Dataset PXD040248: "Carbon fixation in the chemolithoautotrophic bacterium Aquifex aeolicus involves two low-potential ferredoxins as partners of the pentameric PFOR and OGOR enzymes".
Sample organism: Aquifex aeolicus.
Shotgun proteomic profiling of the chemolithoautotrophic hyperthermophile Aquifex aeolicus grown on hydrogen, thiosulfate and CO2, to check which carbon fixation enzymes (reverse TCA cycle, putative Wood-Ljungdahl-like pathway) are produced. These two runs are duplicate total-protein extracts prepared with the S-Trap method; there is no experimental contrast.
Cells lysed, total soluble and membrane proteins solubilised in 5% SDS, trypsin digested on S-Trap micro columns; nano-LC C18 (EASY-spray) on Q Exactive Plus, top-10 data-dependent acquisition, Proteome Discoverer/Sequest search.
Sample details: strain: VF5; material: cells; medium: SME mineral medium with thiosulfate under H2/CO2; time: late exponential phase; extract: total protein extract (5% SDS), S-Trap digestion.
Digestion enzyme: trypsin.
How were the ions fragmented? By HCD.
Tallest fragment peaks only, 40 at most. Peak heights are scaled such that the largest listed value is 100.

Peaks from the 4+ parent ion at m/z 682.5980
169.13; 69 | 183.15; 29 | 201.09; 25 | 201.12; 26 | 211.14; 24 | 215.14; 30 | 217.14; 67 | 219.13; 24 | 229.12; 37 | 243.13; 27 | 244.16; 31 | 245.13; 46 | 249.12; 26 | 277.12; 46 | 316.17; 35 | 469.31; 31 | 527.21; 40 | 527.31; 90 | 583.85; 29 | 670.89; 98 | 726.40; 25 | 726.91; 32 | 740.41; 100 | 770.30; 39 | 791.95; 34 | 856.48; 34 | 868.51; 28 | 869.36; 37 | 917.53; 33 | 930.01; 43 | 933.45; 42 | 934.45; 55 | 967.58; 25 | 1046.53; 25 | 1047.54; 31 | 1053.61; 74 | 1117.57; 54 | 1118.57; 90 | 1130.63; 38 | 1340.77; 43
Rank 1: ENPEGENVFEIEPIYVKPPYHVK (confidence 90%)
Modifications: none; Backbone bonds with an ion: 10 of 22; Measured neutral mass: 2726.363 Da; Stretches of unproven order: E1-G5, E6-N7, I11-E12, P13-I14, P18-K23
Peaks accounted for:
169.13; 69 (?) | 183.15; 29 (?) | 201.09; 25 (?) | 201.12; 26 (?) | 211.14; 24 (?) | 215.14; 30 (?) | 217.14; 67 (?) | 219.13; 24 (?) | 229.12; 37 (?) | 243.13; 27 (?) | 244.16; 31 (?) | 245.13; 46 (?) | 249.12; 26 (?) | 277.12; 46 (?) | 316.17; 35 (?) | 469.31; 31 (?) | 527.21; 40 (b5) | 527.31; 90 (?) | 583.85; 29 (?) | 670.89; 98 (y11++) | 726.40; 25 (?) | 726.91; 32 (y12-NH3++) | 740.41; 100 (y6) | 770.30; 39 (b7) | 791.95; 34 (y13++) | 856.48; 34 (y14++) | 868.51; 28 (y7) | 869.36; 37 (b8) | 917.53; 33 (?) | 930.01; 43 (y15++) | 933.45; 42 (?) | 934.45; 55 (?) | 967.58; 25 (y8) | 1046.53; 25 (?) | 1047.54; 31 (?) | 1053.61; 74 (?) | 1117.57; 54 (?) | 1118.57; 90 (?) | 1130.63; 38 (y9) | 1340.77; 43 (y11)